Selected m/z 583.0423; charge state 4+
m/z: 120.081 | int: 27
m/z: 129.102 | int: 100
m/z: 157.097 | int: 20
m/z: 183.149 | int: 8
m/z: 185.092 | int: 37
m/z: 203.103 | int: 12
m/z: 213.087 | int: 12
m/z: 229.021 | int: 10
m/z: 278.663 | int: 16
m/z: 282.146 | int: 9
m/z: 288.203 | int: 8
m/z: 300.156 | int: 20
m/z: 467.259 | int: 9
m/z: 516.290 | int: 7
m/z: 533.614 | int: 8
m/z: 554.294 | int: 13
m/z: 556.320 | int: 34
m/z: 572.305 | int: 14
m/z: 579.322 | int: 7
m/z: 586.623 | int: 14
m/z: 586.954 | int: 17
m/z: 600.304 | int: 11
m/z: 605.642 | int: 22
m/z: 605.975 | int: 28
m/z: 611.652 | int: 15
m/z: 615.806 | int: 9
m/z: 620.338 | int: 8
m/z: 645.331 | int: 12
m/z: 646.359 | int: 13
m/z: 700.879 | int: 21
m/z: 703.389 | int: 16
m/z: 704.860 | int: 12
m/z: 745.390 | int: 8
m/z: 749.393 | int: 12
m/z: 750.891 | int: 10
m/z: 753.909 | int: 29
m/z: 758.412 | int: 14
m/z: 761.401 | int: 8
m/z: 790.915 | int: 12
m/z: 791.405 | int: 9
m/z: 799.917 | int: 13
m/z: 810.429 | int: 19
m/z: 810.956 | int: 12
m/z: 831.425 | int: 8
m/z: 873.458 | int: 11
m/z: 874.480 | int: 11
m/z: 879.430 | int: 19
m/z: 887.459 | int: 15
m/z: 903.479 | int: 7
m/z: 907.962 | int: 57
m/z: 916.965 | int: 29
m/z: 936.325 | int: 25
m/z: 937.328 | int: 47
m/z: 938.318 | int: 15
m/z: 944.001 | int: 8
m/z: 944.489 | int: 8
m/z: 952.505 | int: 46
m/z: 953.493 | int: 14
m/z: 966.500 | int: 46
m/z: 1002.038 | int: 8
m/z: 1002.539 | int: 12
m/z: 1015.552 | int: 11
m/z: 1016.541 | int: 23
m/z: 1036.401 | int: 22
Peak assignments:
288.20	y(2)
516.29	y(4)
645.33	y(5)
758.41	y(6)
887.46	y(7)
1015.55	y(8)
750.89	y(12)²⁺
879.43	y(14)²⁺
586.62	y(14)³⁺
572.31	b(6)
620.34	y(10)-H2O²⁺
467.26	b(5)-H2O
554.29	b(6)-H2O
586.95	y(14)³⁺ iso1
Best match: KSAPTSPC(+57.02)DQEIKELENNIR (90%)
PTMs: carbamidomethylation on C8; Monoisotopic mass: 2328.1380 Da; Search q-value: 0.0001; Protein's organism: Homo sapiens; Neutral mass: 2328.140 Da

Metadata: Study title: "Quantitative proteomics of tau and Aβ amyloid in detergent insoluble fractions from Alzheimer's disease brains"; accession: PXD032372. Sample species: Homo sapiens. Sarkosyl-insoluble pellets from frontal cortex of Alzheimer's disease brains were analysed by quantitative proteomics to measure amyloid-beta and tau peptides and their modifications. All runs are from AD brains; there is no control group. Sample details: material: frontal cortex; clinical group: Alzheimer's disease. The peptides result from digestion with Lys-N. The fragmentation method was HCD, and the measurements were made on Orbitrap Eclipse.